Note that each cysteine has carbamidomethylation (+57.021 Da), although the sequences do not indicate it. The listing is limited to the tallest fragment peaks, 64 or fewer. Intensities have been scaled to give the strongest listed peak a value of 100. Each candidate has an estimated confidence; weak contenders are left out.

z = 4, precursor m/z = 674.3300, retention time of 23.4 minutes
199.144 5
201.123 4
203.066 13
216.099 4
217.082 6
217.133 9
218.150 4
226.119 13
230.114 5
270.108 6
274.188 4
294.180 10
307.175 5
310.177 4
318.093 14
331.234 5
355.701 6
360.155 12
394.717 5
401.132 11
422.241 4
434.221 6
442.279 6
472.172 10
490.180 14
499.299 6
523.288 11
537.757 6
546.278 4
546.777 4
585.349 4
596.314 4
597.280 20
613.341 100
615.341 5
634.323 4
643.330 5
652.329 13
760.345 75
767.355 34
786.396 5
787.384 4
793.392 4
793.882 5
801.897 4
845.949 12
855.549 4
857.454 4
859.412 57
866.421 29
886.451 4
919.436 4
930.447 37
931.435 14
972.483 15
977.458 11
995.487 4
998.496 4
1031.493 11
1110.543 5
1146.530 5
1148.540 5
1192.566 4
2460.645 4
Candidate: SRVVGNPFDSKTEQ[Deamidated]GPQVDETQFK
Probability correct: 45%
Close rivals: SRVVGNPFDSKTEQGPQ[Deamidated]VDETQFK [45%]; SRVVGNPFDSKTEQGPQVDETQFK picked at isotope +1 [5%]
Protein: Aldehyde dehydrogenase, mitochondrial (ALDH2, P05091) | Position in protein: 345-368 | Precursor neutral mass: 2693.291 Da
Annotated peaks (first sequence): 294.180 y2, 422.241 y3, 523.288 y4, 652.329 y5, 767.355 y6, 866.421 y7, 546.278 y9++, 1148.540 y10, 919.436 y16++, 442.279 b4, 499.299 b5, 613.341 b6, 307.175 b6++, 355.701 b7++, 857.454 b8, 972.483 b9, 643.330 b18+++, 634.323 y5-H2O, 977.458 y8-NH3, 537.757 y9-NH3++, 596.314 b6-NH3, 793.392 b15-H2O++, 793.882 b15-NH3++, 1192.566 b22-NH3++, 585.349 a6, 199.144 int VV, 203.066 int DS, 226.119 int PQ, 230.114 int TQ, 360.155 int PFD, 546.777 y9++ iso1

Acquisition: Source species: Homo sapiens. Tissue protein digested; peptides fractionated by basic reversed-phase LC into 12 fractions; label-free LC-MS/MS on Q Exactive (data-dependent acquisition), duplicate injections. Recorded for this sample: material: lung tissue; clinical group: adjacent non-tumor lung; method: label-free LC-MS/MS, Q Exactive, basic reversed-phase fractionation; fraction: bRPLC fraction 02. The proteins underwent trypsin digestion. The spectra were recorded with HCD fragmentation.